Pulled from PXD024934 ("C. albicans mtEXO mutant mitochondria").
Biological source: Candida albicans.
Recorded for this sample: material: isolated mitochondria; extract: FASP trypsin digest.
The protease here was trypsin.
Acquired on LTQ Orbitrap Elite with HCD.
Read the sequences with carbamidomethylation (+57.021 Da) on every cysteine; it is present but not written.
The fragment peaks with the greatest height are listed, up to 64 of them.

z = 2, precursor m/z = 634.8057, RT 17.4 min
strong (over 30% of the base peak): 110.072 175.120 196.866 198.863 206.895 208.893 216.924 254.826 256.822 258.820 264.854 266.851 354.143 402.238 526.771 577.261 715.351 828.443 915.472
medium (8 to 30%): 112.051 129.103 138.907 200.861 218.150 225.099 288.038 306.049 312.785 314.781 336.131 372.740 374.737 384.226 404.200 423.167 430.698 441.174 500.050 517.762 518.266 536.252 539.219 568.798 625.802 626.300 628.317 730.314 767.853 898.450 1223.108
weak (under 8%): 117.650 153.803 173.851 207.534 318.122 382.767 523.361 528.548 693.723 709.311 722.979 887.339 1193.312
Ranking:
1. DTHSISTQSHR (secure)
Molecular formula: C50H81N19O20
Matched intensity: 36%
Protein: Coupling of ubiquitin conjugation to ER degradation protein 1 (CUE1, Q59NY7)
Protein positions: 56-66
Taxon: Candida albicans
Annotation:
  110.072 imm H
  915.472 y8
  715.351 y6
  526.771 y9 2+
  175.120 y1
  354.143 b3
  828.443 y7
  441.174 b4
  423.167 b4-H2O
  336.131 b3-H2O
  628.317 y5
  626.300 precursor-NH3 2+
  518.266 y9-H2O 2+ isotope
  898.450 y8-NH3
  536.252 b5-H2O
  517.762 y9-H2O 2+
  625.802 precursor-H2O 2+